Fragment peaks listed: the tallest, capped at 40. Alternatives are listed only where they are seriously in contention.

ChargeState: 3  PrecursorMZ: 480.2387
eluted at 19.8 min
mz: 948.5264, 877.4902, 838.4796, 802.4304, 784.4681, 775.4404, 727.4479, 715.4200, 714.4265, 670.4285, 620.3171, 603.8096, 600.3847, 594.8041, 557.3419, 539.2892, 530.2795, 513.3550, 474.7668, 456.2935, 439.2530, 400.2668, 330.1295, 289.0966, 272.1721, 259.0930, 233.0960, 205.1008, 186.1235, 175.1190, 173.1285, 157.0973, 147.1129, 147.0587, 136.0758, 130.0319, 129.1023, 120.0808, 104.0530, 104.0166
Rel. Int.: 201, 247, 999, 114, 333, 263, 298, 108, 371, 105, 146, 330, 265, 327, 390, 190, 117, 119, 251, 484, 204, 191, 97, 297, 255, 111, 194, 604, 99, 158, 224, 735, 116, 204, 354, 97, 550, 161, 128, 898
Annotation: 175.1190 y1 | 272.1721 y2 | 400.2668 y3 | 513.3550 y4 | 600.3847 y5 | 714.4265 y6 | 877.4902 y7 | 439.2530 y7++ | 948.5264 y8 | 474.7668 y8++ | 539.2892 y9++ | 603.8096 y10++ | 233.0960 b2 | 530.2795 y9-H2O++ | 594.8041 y10-H2O++ | 205.1008 a2 | 330.1295 internal EEA | 104.0530 immonium M | 136.0758 immonium Y
Best candidate: TMEEAYNSIKPR
Estimated confidence: almost certain
PTMs: none
Calculated monoisotopic mass: 1437.6922 Da
Precursor error: +1.4 ppm
Protein match: Thiopurine S-methyltransferase (Celly_3188, F0REJ0)
Protein positions: 170-181
Protein's organism: Cellulophaga lytica
Neutral mass: 1437.694 Da
Residues whose order the peaks leave open: T1-M2

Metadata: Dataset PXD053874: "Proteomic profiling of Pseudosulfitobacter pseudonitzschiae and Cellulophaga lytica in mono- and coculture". Species in the dataset: Cellulophaga lytica and Pseudosulfitobacter pseudonitzschiae. Proteins were subjected to digestion with trypsin. Mass spectrometer Orbitrap Exploris 480, fragmentation HCD.